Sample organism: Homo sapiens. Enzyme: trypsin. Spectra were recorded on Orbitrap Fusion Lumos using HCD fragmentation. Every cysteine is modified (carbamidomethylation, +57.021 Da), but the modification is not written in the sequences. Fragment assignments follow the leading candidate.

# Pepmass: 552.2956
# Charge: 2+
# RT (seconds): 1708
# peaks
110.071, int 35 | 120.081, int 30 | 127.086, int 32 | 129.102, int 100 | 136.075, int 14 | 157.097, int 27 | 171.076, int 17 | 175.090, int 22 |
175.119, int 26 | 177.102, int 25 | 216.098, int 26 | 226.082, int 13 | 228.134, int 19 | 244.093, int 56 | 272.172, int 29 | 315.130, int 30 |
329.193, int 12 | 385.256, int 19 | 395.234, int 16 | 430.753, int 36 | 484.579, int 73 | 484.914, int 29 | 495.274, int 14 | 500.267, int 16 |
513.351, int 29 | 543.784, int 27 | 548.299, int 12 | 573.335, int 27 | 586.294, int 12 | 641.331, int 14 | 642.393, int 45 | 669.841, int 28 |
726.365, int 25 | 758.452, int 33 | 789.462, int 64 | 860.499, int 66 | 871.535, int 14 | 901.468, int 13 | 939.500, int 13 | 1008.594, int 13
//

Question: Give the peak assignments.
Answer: y1+ +R (175.119) | y2+ +P (272.172) | y3+ +L (385.256) | y4+ +K (513.351) | y5+ +E (642.393) | y6+ +F (789.462) | y6++ (395.234) | y7+ +A (860.499) | y7++ (430.753) | y8++ +E (495.274) | b2+ +NE (244.093) | b3+ +A (315.130) | b2-H2O+ (226.082) | a2+ (216.098) | precursor-NH3++ (543.784) | imm F (120.081)

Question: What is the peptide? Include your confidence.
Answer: NEAFEKLPR
Estimated probability: 99%

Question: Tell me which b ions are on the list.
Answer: b2 and b3.

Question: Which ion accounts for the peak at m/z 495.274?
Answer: m/z 495.274 is assigned as y8++, that is, the last 8 residues (EAFEKLPR), charge 2+.